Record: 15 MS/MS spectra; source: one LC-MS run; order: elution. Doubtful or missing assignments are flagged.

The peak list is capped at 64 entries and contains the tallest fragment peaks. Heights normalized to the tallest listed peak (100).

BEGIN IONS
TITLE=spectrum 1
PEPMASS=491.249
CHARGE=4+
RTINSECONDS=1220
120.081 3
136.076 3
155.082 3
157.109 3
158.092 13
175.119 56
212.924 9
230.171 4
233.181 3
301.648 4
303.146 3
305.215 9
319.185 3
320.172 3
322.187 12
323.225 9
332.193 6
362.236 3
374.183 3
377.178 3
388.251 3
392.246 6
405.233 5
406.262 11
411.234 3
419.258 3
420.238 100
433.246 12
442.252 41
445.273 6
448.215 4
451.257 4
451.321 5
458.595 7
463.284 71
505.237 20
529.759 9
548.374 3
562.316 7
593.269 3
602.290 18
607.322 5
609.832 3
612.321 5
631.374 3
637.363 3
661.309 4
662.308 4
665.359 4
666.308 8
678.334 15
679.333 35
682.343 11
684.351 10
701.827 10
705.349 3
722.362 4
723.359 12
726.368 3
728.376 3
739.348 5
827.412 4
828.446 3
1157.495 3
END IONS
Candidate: [TMTpro]-TGPAGSEYRHPGASDR
Est. probability: 99%
Runners-up: none in contention
Peak assignments: 175.119 y1 +R, 377.178 y3 +SD, 448.215 y4 +A, 505.237 y5 +G, 602.290 y6 +P, 301.648 y6(2+), 739.348 y7 +H, 529.759 y9(2+) +YR, 666.308 y12(2+) +GSE, 701.827 y13(2+) +A, 406.262 b1 +[TMTpro]-T, 463.284 b2 +G, 631.374 b4 +PA, 612.321 b9(2+), 157.109 y1-H2O, 158.092 y1-NH3, 445.273 b2-H2O, 136.076 immonium Y, 305.215 cleaved tag

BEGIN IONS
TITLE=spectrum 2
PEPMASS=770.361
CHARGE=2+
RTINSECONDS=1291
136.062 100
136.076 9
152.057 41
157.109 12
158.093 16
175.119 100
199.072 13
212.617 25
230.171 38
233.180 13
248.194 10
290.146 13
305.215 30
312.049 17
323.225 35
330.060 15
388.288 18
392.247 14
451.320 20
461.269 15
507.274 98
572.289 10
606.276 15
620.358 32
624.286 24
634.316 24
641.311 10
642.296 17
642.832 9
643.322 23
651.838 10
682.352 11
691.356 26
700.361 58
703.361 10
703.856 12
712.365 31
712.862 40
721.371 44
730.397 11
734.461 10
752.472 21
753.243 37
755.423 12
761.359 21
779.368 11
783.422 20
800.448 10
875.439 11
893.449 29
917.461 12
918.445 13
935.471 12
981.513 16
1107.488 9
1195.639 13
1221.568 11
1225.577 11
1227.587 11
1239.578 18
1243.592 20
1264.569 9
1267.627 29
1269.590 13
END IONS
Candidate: [TMTpro]-SDLYSS[Phospho]GRDR
Est. probability: 75%
Runners-up: [TMTpro]-SDLYS[Phospho]SGRDR [25%]
Positional isomers that this scan does not fully resolve.
Peak assignments for the leading candidate: 175.119 y1 +R, 290.146 y2 +D, 392.247 b1 +[TMTpro]-S, 507.274 b2 +D, 620.358 b3 +L, 783.422 b4 +Y, 157.109 y1-H2O, 158.093 y1-NH3, 572.289 y5-H3PO4, 935.471 y8-H3PO4, 1267.627 b9-H3PO4, 634.316 b9-H3PO4(2+), 755.423 a4, 721.371 precursor-H3PO4(2+), 761.359 precursor-H2O(2+), 136.076 immonium Y, 305.215 cleaved tag

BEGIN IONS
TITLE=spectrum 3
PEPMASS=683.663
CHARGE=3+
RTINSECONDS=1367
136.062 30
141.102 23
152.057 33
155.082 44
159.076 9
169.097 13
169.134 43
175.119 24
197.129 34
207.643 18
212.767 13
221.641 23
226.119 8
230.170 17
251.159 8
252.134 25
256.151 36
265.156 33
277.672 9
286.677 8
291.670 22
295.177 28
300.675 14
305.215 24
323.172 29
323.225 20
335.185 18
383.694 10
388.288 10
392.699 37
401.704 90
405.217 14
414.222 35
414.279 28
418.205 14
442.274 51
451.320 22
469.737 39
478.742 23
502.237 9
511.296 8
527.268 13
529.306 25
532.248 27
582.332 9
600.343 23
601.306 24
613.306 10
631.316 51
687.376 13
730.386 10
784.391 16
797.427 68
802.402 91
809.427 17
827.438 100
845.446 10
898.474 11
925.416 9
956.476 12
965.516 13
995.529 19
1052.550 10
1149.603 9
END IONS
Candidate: [TMTpro]-HSASDPGPAPVVNSSS[Phospho]R
Est. probability: 40%
Runners-up: [TMTpro]-HSASDPGPAPVVNS[Phospho]SSR [35%]; [TMTpro]-HSASDPGPAPVVNSS[Phospho]SR [25%]
Positional isomers that this scan does not fully resolve.
Peak assignments for the leading candidate: 175.119 y1 +R, 925.416 y8, 442.274 b1 +[TMTpro]-H, 221.641 b1(2+), 529.306 b2 +S, 265.156 b2(2+), 600.343 b3 +A, 300.675 b3(2+), 687.376 b4 +S, 802.402 b5 +D, 401.704 b5(2+), 956.476 b7 +PG, 478.742 b7(2+), 527.268 b8(2+) +P, 418.205 y4-H3PO4, 532.248 y5-H3PO4, 631.316 y6-H3PO4, 730.386 y7-H3PO4, 827.438 y8-H3PO4, 414.222 y8-H3PO4(2+), 898.474 y9-H3PO4, 995.529 y10-H3PO4, 1052.550 y11-H3PO4, 1149.603 y12-H3PO4, 511.296 b2-H2O, 256.151 b2-H2O(2+), 582.332 b3-H2O, 291.670 b3-H2O(2+), 335.185 b4-H2O(2+), 784.391 b5-H2O, 392.699 b5-H2O(2+), 469.737 b7-H2O(2+), 414.279 a1, 141.102 internal PA-CO, 155.082 internal PG, 159.076 internal SA, 169.097 internal PA, 169.134 internal PV-CO, 197.129 internal PV, 226.119 internal GPA, 252.134 internal PGP, 323.172 internal PGPA, 305.215 cleaved tag

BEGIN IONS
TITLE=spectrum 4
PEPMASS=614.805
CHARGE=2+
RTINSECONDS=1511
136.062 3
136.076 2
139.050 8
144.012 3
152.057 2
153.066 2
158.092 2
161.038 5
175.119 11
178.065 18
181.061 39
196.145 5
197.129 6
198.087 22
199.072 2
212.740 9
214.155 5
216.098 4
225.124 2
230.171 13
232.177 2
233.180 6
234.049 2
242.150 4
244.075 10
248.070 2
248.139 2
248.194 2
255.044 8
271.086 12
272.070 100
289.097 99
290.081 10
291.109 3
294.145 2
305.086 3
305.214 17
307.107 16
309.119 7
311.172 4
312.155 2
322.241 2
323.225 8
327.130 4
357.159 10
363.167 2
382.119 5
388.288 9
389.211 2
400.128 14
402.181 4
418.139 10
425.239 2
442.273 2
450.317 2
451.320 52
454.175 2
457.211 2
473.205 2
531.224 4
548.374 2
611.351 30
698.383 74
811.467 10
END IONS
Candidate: [Acetyl]-SC[Carbamidomethyl]QISC[Carbamidomethyl]K[TMTpro]
Est. probability: 98%
Runners-up: none in contention
Peak assignments: 451.320 y1 +K[TMTpro], 611.351 y2 +C[Carbamidomethyl], 698.383 y3 +S, 811.467 y4 +I, 290.081 b2 +[Acetyl]-SC[Carbamidomethyl], 418.139 b3 +Q, 531.224 b4 +I, 272.070 b2-H2O, 400.128 b3-H2O, 214.155 internal QI-CO, 242.150 internal QI, 248.070 internal SC[Carbamidomethyl], 289.097 internal C[Carbamidomethyl]Q, 402.181 internal C[Carbamidomethyl]QI, 305.214 cleaved tag

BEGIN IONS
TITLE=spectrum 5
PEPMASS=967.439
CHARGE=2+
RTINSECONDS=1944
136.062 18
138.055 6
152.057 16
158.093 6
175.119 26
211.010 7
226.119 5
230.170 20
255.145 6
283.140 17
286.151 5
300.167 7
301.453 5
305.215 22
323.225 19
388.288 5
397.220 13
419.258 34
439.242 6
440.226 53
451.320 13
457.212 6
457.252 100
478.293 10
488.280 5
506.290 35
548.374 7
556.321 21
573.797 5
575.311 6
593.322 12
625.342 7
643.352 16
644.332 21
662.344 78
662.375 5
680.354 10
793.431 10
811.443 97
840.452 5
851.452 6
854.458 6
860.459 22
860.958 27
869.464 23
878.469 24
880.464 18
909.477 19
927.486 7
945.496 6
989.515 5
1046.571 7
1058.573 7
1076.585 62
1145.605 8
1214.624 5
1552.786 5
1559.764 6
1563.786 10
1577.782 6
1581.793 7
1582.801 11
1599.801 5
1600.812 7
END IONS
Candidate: [TMTpro]-NSSS[Phospho]PVS[Phospho]PASVPGQR
Est. probability: 75%
Runners-up: [TMTpro]-NSSS[Phospho]PVSPAS[Phospho]VPGQR [20%]
Positional isomers that this scan does not fully resolve.
Peak assignments for the leading candidate: 175.119 y1 +R, 457.252 y4 +PGQ, 556.321 y5 +V, 643.352 y6 +S, 811.443 y8 +PA, 419.258 b1 +[TMTpro]-N, 506.290 b2 +S, 593.322 b3 +S, 158.093 y1-NH3, 286.151 y2-NH3, 439.242 y4-H2O, 440.226 y4-NH3, 625.342 y6-H2O, 793.431 y8-H2O, 397.220 y8-H2O(2+), 880.464 y9-H3PO4, 1076.585 y11-H3PO4, 488.280 b2-H2O, 575.311 b3-H2O, 662.344 b4-H3PO4, 478.293 a2, 283.140 internal PGQ, 305.215 cleaved tag

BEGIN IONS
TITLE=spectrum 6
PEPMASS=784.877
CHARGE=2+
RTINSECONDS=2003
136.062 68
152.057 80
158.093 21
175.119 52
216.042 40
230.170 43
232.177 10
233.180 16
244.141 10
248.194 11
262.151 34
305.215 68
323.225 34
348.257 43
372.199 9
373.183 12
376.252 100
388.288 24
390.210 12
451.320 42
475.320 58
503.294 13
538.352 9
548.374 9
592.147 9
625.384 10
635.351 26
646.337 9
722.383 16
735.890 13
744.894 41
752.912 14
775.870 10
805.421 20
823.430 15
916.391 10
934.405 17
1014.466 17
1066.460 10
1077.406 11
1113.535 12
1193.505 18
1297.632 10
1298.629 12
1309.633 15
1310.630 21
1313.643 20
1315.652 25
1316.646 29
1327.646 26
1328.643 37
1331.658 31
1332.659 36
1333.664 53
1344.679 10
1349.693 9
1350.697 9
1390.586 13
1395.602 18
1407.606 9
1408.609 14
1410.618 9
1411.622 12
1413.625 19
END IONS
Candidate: [TMTpro]-AVC[Carbamidomethyl]STY[Phospho]LQSR
Est. probability: 99%
Runners-up: none in contention
Peak assignments: 175.119 y1 +R, 262.151 y2 +S, 390.210 y3 +Q, 503.294 y4 +L, 934.405 y7 +STY[Phospho], 1193.505 y9 +VC[Carbamidomethyl], 376.252 b1 +[TMTpro]-A, 475.320 b2 +V, 635.351 b3 +C[Carbamidomethyl], 722.383 b4 +S, 823.430 b5 +T, 1066.460 b6 +Y[Phospho], 158.093 y1-NH3, 244.141 y2-H2O, 372.199 y3-H2O, 373.183 y3-NH3, 916.391 y7-H2O, 1077.406 y8-NH3, 805.421 b5-H2O, 348.257 a1, 735.890 precursor-H3PO4(2+), 775.870 precursor-H2O(2+), 592.147 internal C[Carbamidomethyl]STY[Phospho], 216.042 immonium Y(ph), 305.215 cleaved tag

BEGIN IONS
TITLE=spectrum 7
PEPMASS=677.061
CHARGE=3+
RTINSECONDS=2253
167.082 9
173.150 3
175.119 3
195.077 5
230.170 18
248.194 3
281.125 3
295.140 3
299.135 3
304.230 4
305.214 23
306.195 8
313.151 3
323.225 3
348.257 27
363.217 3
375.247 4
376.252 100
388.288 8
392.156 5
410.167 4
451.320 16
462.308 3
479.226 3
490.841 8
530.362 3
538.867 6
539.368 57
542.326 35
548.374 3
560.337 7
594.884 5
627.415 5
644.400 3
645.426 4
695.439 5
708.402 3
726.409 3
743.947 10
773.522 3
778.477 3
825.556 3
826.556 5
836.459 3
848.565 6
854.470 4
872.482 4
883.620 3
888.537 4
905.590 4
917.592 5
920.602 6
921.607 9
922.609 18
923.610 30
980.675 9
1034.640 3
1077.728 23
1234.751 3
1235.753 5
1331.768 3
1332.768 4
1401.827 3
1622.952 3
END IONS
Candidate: [TMTpro]-APS[Phospho]PSQPPK[TMTpro]K[TMTpro]
Est. probability: 85%
Runners-up: [TMTpro]-APSPS[Phospho]QPPK[TMTpro]K[TMTpro] [10%]
Positional isomers that this scan does not fully resolve.
Peak assignments for the leading candidate: 451.320 y1 +K[TMTpro], 883.620 y2 +K[TMTpro], 980.675 y3 +P, 490.841 y3(2+), 1077.728 y4 +P, 539.368 y4(2+), 695.439 y7(2+) +PSQ, 376.252 b1 +[TMTpro]-A, 594.884 y5-NH3(2+), 778.477 y9-H3PO4(2+), 542.326 b3-H3PO4, 726.409 b5-H3PO4, 854.470 b6-H3PO4, 348.257 a1, 644.400 precursor-H3PO4(3+), 295.140 internal PSQ-H2O, 313.151 internal PSQ, 530.362 internal PK[TMTpro], 627.415 internal PPK[TMTpro], 305.214 cleaved tag

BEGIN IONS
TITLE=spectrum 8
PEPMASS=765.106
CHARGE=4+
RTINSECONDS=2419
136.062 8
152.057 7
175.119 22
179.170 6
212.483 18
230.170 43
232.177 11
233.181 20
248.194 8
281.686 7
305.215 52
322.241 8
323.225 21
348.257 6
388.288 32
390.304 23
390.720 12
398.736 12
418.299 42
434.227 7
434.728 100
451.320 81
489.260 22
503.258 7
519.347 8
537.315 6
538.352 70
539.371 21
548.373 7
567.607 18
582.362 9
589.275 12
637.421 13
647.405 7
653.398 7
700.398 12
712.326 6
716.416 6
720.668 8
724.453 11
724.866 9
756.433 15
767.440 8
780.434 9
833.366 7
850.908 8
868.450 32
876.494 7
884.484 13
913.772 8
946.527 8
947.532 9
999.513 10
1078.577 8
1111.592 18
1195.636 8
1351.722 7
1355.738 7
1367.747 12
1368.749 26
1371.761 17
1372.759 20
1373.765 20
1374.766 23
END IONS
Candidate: [TMTpro]-REYDHM[Oxidation]NGSRES[Phospho]PVDC[Carbamidomethyl]SVSK[TMTpro]
Est. probability: 75%
Runners-up: [TMTpro]-REYDHM[Oxidation]NGS[Phospho]RESPVDC[Carbamidomethyl]SVSK[TMTpro] [15%]
Positional isomers that this scan does not fully resolve.
Peak assignments for the leading candidate: 451.320 y1 +K[TMTpro], 538.352 y2 +S, 637.421 y3 +V, 724.453 y4 +S, 884.484 y5 +C[Carbamidomethyl], 999.513 y6 +D, 1195.636 y8 +PV, 868.450 b4, 434.728 b4(2+), 503.258 b5(2+) +H, 305.215 cleaved tag
Probably mixed in: [TMTpro]-ITQNNAMK[TMTpro], charge 2, m/z 764.45; its peaks: 519.347 b2, 582.362 y2, 647.405 b3, 653.398 y3, 767.440 y4, 946.527 b6

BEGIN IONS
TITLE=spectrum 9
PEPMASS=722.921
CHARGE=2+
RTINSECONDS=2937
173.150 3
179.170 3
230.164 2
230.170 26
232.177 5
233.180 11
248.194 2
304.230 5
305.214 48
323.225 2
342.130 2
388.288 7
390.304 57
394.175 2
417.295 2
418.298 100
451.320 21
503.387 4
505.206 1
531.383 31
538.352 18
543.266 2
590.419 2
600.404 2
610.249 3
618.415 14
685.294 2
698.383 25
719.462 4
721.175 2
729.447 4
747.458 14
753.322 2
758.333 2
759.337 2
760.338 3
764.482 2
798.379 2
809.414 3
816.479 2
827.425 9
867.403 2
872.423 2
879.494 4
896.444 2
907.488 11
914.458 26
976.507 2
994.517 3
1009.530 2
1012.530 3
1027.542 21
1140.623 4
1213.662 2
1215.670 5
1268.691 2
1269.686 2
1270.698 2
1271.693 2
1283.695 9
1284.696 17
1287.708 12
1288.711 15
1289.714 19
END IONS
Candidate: [TMTpro]-IISEC[Carbamidomethyl]SK[TMTpro]
Est. probability: 95%
Runners-up: none in contention
Peak assignments: 451.320 y1 +K[TMTpro], 538.352 y2 +S, 698.383 y3 +C[Carbamidomethyl], 827.425 y4 +E, 914.458 y5 +S, 1027.542 y6 +I, 418.298 b1 +[TMTpro]-I, 531.383 b2 +I, 618.415 b3 +S, 747.458 b4 +E, 907.488 b5 +C[Carbamidomethyl], 994.517 b6 +S, 809.414 y4-H2O, 896.444 y5-H2O, 1009.530 y6-H2O, 600.404 b3-H2O, 729.447 b4-H2O, 976.507 b6-H2O, 390.304 a1, 503.387 a2, 590.419 a3, 719.462 a4, 879.494 a5, 305.214 cleaved tag

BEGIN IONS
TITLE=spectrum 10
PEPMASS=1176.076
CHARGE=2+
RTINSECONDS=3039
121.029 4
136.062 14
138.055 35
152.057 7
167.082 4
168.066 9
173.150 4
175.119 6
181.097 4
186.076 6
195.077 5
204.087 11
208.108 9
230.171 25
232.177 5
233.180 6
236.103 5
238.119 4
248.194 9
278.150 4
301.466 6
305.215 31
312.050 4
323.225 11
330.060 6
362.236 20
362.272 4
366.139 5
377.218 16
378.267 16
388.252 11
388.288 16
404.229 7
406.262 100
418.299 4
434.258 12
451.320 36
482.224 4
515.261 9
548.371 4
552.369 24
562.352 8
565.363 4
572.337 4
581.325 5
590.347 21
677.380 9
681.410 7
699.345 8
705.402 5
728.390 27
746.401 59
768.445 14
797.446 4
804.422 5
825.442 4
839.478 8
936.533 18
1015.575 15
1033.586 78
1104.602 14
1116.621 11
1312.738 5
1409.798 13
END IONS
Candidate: [TMTpro]-TPSSS[Phospho]PPVT[Phospho]PPASETK[TMTpro]
Est. probability: 98%
Runners-up: none in contention
Peak assignments: 451.320 y1 +K[TMTpro], 552.369 y2 +T, 681.410 y3 +E, 768.445 y4 +S, 839.478 y5 +A, 936.533 y6 +P, 1033.586 y7 +P, 406.262 b1 +[TMTpro]-T, 590.347 b3 +PS, 677.380 b4 +S, 1015.575 y7-H2O, 1116.621 y8-H3PO4, 1312.738 y10-H3PO4, 1409.798 y11-H3PO4, 705.402 y11-H3PO4(2+), 572.337 b3-H2O, 746.401 b5-H3PO4, 378.267 a1, 562.352 a3, 482.224 internal PPASE, 305.215 cleaved tag

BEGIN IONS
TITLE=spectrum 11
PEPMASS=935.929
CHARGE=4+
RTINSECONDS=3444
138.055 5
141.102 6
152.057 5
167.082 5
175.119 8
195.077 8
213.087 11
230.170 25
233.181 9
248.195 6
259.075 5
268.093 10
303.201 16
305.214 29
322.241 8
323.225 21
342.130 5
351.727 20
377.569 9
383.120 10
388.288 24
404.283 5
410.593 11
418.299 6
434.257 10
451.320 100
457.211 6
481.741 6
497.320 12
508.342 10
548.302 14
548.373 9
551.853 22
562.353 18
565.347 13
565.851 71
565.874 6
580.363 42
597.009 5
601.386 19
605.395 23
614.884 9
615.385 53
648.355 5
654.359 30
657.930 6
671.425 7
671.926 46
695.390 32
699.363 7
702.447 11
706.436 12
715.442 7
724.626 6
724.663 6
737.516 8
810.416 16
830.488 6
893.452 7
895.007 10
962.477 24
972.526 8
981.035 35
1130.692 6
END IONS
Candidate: [TMTpro]-K[TMTpro]QQHVISTEEGDM[Oxidation]METNS[Phospho]T[Phospho]DDEK[TMTpro]
Est. probability: 50%
Runners-up: [TMTpro]-K[TMTpro]QQHVISTEEGDM[Oxidation]MET[Phospho]NST[Phospho]DDEK[TMTpro] [30%]; [TMTpro]-K[TMTpro]QQHVISTEEGDMM[Oxidation]ET[Phospho]NS[Phospho]TDDEK[TMTpro] [10%]; [TMTpro]-K[TMTpro]QQHVISTEEGDM[Oxidation]MET[Phospho]NS[Phospho]TDDEK[TMTpro] [10%]
Positional isomers that this scan does not fully resolve.
Peak assignments for the leading candidate: 451.320 y1 +K[TMTpro], 580.363 y2 +E, 695.390 y3 +D, 810.416 y4 +D, 737.516 b1 +[TMTpro]-K[TMTpro], 497.320 b3(2+) +QQ, 1130.692 b4 +H, 565.851 b4(2+), 377.569 b4(3+), 615.385 b5(2+) +V, 410.593 b5(3+), 671.926 b6(2+) +I, 715.442 b7(2+) +S, 830.488 b9(2+) +TE, 895.007 b10(2+) +E, 597.009 b10(3+), 981.035 b12(2+) +GD, 654.359 b12(3+), 562.353 y2-H2O, 893.452 y5-H3PO4, 706.436 b7-H2O(2+), 972.526 b12-NH3(2+), 305.214 cleaved tag

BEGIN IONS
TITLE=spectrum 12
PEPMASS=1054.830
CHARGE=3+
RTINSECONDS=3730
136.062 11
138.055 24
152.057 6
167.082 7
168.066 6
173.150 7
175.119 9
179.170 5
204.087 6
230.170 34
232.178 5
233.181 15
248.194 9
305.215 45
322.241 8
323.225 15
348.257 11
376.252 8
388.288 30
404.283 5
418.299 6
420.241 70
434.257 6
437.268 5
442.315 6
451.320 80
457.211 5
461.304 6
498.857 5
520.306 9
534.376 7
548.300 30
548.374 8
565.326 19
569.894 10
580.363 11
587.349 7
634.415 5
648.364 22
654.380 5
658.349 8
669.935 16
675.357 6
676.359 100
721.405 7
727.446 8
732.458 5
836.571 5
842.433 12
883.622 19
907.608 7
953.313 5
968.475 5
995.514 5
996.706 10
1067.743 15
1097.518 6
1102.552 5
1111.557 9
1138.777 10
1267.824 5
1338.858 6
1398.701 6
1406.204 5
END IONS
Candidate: [TMTpro]-DQQPS[Phospho]GS[Phospho]EGEDDDAEAALK[TMTpro]K[TMTpro]
Est. probability: 99%
Runners-up: none in contention
Peak assignments: 451.320 y1 +K[TMTpro], 883.622 y2 +K[TMTpro], 442.315 y2(2+), 996.706 y3 +L, 498.857 y3(2+), 1067.743 y4 +A, 534.376 y4(2+), 1138.777 y5 +A, 569.894 y5(2+), 1267.824 y6 +E, 634.415 y6(2+), 1338.858 y7 +A, 669.935 y7(2+), 727.446 y8(2+) +D, 420.241 b1 +[TMTpro]-D, 548.300 b2 +Q, 676.359 b3 +Q, 658.349 b3-H2O, 842.433 b5-H3PO4, 520.306 a2, 648.364 a3, 305.215 cleaved tag

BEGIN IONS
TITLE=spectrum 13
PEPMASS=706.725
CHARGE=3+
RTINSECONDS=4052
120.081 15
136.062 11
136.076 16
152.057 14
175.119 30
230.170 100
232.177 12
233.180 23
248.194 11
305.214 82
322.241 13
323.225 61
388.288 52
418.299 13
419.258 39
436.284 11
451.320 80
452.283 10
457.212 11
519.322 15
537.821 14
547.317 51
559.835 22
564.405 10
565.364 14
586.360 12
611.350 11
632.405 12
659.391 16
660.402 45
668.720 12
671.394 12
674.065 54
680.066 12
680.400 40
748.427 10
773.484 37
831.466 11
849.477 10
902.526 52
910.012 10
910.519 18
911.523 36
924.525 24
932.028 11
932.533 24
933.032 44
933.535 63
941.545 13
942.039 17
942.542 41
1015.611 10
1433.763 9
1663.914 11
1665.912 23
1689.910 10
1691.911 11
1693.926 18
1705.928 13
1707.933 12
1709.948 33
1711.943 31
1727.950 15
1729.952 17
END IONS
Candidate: [TMTpro]-NQLLEIRTS[Phospho]NNK[TMTpro]
Est. probability: 80%
Runners-up: [TMTpro]-NQLLEIRT[Phospho]SNNK[TMTpro] [15%]
Positional isomers that this scan does not fully resolve.
Peak assignments for the leading candidate: 451.320 y1 +K[TMTpro], 565.364 y2 +N, 419.258 b1 +[TMTpro]-N, 547.317 b2 +Q, 660.402 b3 +L, 773.484 b4 +L, 902.526 b5 +E, 1015.611 b6 +I, 586.360 b7(2+) +R, 748.427 y4-H3PO4, 849.477 y5-H3PO4, 559.835 y7-H3PO4(2+), 671.394 b9-H3PO4(2+), 519.322 a2, 632.405 a3, 674.065 precursor-H3PO4(3+), 305.214 cleaved tag

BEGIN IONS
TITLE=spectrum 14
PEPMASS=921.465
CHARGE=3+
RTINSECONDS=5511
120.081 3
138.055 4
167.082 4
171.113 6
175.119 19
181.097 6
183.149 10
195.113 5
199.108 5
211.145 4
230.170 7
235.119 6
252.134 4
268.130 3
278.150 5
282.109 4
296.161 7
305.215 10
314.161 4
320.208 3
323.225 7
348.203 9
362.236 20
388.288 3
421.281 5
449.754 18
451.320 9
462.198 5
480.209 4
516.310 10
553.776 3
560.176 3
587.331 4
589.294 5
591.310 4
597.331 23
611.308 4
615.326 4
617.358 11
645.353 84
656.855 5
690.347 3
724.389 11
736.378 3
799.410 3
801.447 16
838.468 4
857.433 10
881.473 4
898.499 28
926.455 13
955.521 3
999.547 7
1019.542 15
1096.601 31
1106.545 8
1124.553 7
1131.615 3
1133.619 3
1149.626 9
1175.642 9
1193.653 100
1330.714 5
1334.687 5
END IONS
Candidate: [TMTpro]-GPGEPDS[Phospho]PTPLHPPTPPILSTDR
Est. probability: 80%
Runners-up: [TMTpro]-GPGEPDSPT[Phospho]PLHPPTPPILSTDR [15%]
Positional isomers that this scan does not fully resolve.
Peak assignments for the leading candidate: 175.119 y1 +R, 591.310 y5, 296.161 y5(2+), 801.447 y7 +PI, 898.499 y8 +P, 449.754 y8(2+), 999.547 y9 +T, 1096.601 y10 +P, 1193.653 y11 +P, 597.331 y11(2+), 1330.714 y12 +H, 362.236 b1 +[TMTpro]-G, 516.310 b3 +PG, 645.353 b4 +E, 857.433 b6 +PD, 881.473 y8-NH3, 1175.642 y11-H2O, 656.855 y12-H2O(2+), 724.389 b5-H2O, 926.455 b7-H3PO4, 1124.553 b9-H3PO4, 1334.687 b11-H3PO4, 736.378 b12-H3PO4(2+), 617.358 a4, 171.113 internal PT-CO, 181.097 internal PT-H2O, 183.149 internal PL-CO, 195.113 internal PP, 199.108 internal PT, 211.145 internal PL, 235.119 internal HP, 348.203 internal PLH, 421.281 internal PPIL, 305.215 cleaved tag

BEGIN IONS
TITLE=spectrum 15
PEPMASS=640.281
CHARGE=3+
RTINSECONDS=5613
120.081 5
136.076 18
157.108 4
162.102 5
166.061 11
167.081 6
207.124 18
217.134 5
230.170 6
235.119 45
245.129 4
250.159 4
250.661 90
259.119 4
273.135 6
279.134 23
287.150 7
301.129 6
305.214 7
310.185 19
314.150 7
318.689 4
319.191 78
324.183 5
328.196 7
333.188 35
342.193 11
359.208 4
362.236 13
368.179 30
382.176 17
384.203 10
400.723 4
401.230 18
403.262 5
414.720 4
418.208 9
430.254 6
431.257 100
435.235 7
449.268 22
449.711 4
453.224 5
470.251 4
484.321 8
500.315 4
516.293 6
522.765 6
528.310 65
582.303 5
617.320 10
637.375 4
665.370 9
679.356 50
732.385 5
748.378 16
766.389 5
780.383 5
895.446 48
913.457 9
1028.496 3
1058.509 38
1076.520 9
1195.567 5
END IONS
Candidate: [TMTpro]-GS[Phospho]PHYFS[Phospho]PFRPY
Est. probability: 99%
Runners-up: none in contention
Peak assignments: 279.134 y2 +PY, 435.235 y3 +R, 582.303 y4 +F, 679.356 y5 +P, 362.236 b1 +[TMTpro]-G, 382.176 b4(2+) +S[Phospho]PH, 418.208 y3-NH3, 748.378 y6-H3PO4, 895.446 y7-H3PO4, 1058.509 y8-H3PO4, 1195.567 y9-H3PO4, 431.257 b2-H3PO4, 528.310 b3-H3PO4, 665.370 b4-H3PO4, 333.188 b4-H3PO4(2+), 414.720 b5-H3PO4(2+), 207.124 internal PH-CO, 217.134 internal PF-CO, 235.119 internal PH, 245.129 internal PF, 273.135 internal HY-CO, 301.129 internal HY, 401.230 internal PFR, 120.081 immonium F, 136.076 immonium Y, 305.214 cleaved tag

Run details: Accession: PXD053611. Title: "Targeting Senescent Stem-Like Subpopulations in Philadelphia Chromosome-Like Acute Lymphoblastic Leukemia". The material is from Mus musculus. The enzyme used for digestion was trypsin. These are HCD spectra acquired on Q Exactive HF.